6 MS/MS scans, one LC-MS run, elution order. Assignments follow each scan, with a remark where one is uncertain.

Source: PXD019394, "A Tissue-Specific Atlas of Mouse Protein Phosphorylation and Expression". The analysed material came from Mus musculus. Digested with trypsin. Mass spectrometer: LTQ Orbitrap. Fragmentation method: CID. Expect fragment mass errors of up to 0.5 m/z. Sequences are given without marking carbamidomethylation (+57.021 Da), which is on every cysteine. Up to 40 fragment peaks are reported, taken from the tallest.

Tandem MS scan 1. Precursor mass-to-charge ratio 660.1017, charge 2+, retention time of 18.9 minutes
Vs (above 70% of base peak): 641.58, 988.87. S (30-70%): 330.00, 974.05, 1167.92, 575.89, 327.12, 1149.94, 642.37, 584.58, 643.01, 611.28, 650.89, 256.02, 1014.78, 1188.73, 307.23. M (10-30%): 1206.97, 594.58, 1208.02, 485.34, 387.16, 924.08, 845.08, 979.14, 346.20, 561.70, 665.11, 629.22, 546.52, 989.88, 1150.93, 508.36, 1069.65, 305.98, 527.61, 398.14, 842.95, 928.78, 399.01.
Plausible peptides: no peptide assigned

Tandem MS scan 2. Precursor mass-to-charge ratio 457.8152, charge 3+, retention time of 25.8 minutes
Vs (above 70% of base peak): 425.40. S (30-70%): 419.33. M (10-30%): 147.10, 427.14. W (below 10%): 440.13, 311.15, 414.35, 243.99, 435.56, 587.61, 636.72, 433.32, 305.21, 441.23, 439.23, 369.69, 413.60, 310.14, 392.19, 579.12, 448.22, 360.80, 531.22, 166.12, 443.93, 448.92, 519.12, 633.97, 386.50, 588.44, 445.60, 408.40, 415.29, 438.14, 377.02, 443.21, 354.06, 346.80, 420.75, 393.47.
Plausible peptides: no confident match

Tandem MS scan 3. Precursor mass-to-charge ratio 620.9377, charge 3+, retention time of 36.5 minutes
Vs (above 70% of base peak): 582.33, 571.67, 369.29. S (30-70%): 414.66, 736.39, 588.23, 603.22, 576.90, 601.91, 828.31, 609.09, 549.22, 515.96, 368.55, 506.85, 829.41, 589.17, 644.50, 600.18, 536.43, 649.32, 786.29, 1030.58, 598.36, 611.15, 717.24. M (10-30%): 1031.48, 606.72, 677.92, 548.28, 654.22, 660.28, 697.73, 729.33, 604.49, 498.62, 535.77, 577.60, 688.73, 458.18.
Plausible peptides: unknown

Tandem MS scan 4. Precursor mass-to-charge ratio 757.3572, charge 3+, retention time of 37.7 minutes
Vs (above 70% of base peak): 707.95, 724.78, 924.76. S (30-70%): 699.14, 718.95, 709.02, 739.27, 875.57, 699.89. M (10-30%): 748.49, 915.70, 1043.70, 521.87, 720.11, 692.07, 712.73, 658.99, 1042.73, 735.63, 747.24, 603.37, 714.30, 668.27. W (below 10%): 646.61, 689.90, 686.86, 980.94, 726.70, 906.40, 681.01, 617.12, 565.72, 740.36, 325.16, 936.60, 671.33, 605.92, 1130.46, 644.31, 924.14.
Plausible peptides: none found

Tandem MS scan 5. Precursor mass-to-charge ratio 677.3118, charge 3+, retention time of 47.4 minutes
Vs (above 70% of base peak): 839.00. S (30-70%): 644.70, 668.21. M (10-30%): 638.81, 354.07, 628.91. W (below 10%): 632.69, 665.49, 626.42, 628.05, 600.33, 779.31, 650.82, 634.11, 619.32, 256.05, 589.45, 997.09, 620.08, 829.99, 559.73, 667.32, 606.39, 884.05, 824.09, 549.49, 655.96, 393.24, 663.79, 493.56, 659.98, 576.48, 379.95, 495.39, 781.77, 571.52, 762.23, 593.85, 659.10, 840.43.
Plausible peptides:
1) S(ph)GEPSKLPDSS(ph)PVLSELK | possible
2) S(ph)GEPSKLPDS(ph)SPVLSELK | unlikely
Identified fragments under the best match: b3-H3PO4 = 256.05; b3 = 354.07; y7++ = 393.24; y15+++ = 559.73; y5 = 589.45; y11++ = 626.42; y12-H3PO4++ = 634.11; p-H3PO4+++ = 644.70; b7 = 779.31; y15-H2O++ = 829.99; y15++ = 839.00

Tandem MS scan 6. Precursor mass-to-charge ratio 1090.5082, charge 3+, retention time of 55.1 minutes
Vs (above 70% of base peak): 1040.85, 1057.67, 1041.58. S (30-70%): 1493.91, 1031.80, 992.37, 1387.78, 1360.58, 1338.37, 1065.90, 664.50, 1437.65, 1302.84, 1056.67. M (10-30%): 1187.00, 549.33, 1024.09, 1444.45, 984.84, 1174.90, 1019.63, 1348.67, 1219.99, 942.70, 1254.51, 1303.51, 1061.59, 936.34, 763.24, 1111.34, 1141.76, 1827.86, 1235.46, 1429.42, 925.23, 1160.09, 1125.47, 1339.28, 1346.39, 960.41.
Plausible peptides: none found